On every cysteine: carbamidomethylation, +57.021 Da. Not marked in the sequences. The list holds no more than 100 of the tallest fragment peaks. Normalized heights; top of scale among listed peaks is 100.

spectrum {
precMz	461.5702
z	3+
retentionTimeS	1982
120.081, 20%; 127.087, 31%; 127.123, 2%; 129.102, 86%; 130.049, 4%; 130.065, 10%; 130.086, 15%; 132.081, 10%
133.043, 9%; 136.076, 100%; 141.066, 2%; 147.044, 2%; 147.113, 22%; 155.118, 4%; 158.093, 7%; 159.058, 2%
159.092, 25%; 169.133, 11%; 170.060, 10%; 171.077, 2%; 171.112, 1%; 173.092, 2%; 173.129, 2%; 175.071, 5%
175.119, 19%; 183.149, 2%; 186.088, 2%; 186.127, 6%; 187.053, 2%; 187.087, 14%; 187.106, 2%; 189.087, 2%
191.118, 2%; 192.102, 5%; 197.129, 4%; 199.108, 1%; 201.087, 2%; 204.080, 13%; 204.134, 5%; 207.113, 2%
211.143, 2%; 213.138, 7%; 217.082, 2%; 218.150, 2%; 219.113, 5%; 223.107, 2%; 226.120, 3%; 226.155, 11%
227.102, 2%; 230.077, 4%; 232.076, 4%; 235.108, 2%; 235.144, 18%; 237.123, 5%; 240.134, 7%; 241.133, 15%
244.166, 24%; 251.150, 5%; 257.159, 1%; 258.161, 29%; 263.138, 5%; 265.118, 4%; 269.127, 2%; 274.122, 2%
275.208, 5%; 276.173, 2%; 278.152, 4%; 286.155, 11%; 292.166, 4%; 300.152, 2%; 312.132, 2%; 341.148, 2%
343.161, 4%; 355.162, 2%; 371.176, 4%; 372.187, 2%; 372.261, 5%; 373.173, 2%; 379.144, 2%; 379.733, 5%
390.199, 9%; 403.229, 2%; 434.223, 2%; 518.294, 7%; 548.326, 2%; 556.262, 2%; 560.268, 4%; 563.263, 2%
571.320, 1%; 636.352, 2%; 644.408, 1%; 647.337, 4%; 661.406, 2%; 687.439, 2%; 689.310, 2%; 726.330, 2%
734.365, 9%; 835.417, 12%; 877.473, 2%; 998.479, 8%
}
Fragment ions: 147.113: y(1) +K, 390.199: y(3) +NE, 518.294: y(4) +K, 647.337: y(5) +E, 734.365: y(6) +S, 835.417: y(7) +T, 998.479: y(8) +Y, 286.155: b(2) +VW, 129.102: y(1)-H2O, 130.086: y(1)-NH3, 372.187: y(3)-H2O, 373.173: y(3)-NH3, 258.161: a(2), 136.076: Imm-Y, 159.092: Imm-W
Rank 1: VWVYTSEKNEK
Estimated probability: 98%
Elemental formula: C63H95N15O20
Monoisotopic mass: 1381.6878 Da
Mass error: +0.7 ppm
Bonds covered: 8 of 10
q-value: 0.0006
Order taken from the database: V1-W2, N9-E10

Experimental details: Enzymatic digestion was performed using trypsin. What were the spectra measured on? Q Exactive.